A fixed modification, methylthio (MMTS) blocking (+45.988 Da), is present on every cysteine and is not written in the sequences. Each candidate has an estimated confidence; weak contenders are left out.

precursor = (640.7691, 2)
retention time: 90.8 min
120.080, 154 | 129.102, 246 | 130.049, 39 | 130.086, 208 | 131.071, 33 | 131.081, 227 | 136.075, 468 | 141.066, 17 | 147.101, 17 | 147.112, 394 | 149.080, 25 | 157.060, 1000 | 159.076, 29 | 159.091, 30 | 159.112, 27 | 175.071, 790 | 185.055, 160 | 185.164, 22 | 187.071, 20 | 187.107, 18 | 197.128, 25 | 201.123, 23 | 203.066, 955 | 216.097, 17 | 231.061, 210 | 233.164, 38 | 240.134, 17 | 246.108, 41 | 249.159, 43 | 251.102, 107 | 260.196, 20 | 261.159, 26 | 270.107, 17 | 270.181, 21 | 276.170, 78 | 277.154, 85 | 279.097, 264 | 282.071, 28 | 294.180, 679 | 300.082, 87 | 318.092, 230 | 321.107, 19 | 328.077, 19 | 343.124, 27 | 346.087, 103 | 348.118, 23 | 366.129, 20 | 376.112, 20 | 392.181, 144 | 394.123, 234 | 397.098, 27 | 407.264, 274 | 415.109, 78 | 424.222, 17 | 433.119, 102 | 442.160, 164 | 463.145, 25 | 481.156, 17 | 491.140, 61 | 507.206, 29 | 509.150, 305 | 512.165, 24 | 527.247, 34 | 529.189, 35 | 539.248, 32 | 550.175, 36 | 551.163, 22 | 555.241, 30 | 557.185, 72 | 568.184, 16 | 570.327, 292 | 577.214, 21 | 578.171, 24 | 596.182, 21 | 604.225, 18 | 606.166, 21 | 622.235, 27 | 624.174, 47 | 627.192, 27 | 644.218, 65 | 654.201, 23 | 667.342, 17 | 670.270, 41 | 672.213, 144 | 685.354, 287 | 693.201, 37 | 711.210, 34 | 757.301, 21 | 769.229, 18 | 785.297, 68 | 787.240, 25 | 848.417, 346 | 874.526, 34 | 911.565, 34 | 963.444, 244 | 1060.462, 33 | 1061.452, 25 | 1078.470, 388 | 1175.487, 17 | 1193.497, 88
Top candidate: SDDDYDYLFK, very high
Theoretical neutral mass: 1279.5245 Da; Intensity explained: 75%; Bonds covered: 9 of 9; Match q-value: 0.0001; Precursor neutral mass: 1279.524 Da
Fragment assignments: 120.080: imm F; 129.102: y1-H2O; 130.086: y1-NH3; 136.075: imm Y; 147.112: y1; 175.071: a2; 185.055: b2-H2O; 203.066: b2; 231.061: internal DD; 233.164: internal LF-CO; 251.102: internal DY-CO; 261.159: internal LF; 276.170: y2-H2O; 277.154: y2-NH3; 279.097: internal DY; 294.180: y2; 300.082: b3-H2O; 318.092: b3; 346.087: internal DDD; 392.181: internal DYL; 394.123: internal DDY; 407.264: y3; 415.109: b4-H2O; 424.222: internal YLF; 433.119: b4; 442.160: internal YDY; 509.150: internal DDDY; 539.248: internal DYLF; 555.241: internal YDYL; 557.185: internal DYDY; 568.184: a5; 570.327: y4; 578.171: b5-H2O; 596.182: b5; 667.342: y5-H2O; 685.354: y5; 693.201: b6-H2O; 711.210: b6; 848.417: y6; 963.444: y7; 1060.462: y8-H2O; 1061.452: y8-NH3; 1078.470: y8; 1175.487: y9-H2O; 1193.497: y9

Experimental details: Material from Marchantia polymorpha was analysed. Enzyme: trypsin. Fragment spectra were generated by HCD and measured on Orbitrap Exploris 480.